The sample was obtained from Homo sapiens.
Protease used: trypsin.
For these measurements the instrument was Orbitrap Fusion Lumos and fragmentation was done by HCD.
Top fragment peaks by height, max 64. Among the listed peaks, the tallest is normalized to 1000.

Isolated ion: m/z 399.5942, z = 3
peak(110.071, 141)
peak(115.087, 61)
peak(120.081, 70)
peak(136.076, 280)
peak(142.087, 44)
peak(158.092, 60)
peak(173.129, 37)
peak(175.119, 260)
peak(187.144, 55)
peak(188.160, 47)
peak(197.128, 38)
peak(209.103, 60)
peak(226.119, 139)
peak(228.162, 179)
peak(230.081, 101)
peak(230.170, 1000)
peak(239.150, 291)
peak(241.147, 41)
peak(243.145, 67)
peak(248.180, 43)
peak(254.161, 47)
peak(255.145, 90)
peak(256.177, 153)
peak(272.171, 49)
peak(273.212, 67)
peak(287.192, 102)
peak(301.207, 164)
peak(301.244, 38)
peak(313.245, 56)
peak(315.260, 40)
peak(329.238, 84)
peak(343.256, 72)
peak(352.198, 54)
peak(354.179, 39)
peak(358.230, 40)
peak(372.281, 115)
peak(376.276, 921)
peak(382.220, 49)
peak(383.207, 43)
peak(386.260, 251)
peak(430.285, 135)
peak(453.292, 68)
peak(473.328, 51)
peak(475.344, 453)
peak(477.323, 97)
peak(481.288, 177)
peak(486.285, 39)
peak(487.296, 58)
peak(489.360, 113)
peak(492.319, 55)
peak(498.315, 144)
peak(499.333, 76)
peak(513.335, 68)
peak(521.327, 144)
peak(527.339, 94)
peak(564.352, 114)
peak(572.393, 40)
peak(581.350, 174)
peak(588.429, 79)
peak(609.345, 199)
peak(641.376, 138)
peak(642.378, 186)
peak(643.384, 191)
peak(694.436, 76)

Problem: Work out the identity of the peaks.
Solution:
376.276,y1 +K(+229.16)
475.344,y2 +V
588.429,y3 +L
256.177,b2 +VR
481.288,b4 +PQ
241.147,b4^2+
609.345,b5 +Q
239.150,b2-NH3
120.081,b2-NH3^2+
453.292,a4
581.350,a5
354.179,int. PQQ
382.220,int. RPQ
230.170,cleaved tag

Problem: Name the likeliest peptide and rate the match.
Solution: VRPQQLVK(+229.16) (98%)